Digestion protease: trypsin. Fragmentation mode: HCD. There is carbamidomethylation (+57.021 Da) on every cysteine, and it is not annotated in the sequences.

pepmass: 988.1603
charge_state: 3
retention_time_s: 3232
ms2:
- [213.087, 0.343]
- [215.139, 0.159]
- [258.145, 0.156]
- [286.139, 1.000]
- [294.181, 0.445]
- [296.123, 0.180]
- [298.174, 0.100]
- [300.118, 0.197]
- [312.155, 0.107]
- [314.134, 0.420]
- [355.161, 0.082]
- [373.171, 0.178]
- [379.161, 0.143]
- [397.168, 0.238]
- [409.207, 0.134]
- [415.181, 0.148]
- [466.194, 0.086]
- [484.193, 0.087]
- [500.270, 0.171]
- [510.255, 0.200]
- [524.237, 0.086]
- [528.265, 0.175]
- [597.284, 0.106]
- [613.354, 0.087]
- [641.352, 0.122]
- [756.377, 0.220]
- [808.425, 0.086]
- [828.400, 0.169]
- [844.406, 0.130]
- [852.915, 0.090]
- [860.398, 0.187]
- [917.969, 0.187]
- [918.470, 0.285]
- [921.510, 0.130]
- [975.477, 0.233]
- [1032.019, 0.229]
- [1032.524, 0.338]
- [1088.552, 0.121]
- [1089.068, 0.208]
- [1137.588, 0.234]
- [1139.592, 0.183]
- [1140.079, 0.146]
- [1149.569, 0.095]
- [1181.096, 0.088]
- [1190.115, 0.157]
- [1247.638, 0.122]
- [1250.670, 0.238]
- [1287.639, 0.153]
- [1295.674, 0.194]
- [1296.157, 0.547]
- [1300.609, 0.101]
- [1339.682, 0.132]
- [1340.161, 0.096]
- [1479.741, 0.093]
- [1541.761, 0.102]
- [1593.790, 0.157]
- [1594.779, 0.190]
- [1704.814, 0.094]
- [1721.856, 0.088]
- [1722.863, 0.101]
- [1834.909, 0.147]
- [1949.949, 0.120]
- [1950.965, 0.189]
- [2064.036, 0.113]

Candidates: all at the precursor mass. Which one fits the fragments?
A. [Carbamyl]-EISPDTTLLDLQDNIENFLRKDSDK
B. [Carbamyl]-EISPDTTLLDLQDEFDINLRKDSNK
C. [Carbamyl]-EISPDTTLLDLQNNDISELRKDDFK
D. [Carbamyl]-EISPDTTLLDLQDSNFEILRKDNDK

The answer is C. How many b and y ions match? 11 for A, 11 for B, 19 for C and 11 for D.

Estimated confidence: high
Peak identities:
* 258.145 = a2
* 286.139 = b2
* 294.181 = y2
* 296.123 = internal PDT-18
* 298.174 = internal ISP
* 300.118 = internal SPD
* 314.134 = internal PDT
* 355.161 = b3-18
* 373.171 = b3
* 409.207 = y3
* 415.181 = internal PDTT
* 524.237 = y4
* 528.265 = internal PDTTL
* 641.352 = internal PDTTLL
* 808.425 = y6
* 852.915 = y14-17^2+
* 917.969 = y15^2+
* 918.470 = y15^2+ M+1
* 921.510 = y7
* 975.477 = y16^2+
* 1032.019 = y17^2+
* 1032.524 = y17^2+ M+1
* 1088.552 = y18^2+
* 1137.588 = y9
* 1181.096 = y20-17^2+
* 1250.670 = y10
* 1295.674 = y22^2+
* 1479.741 = y12
* 1593.790 = y13
* 1704.814 = y14-17
* 1721.856 = y14
* 1722.863 = y14 M+1
* 1834.909 = y15
* 1949.949 = y16
* 1950.965 = y16 M+1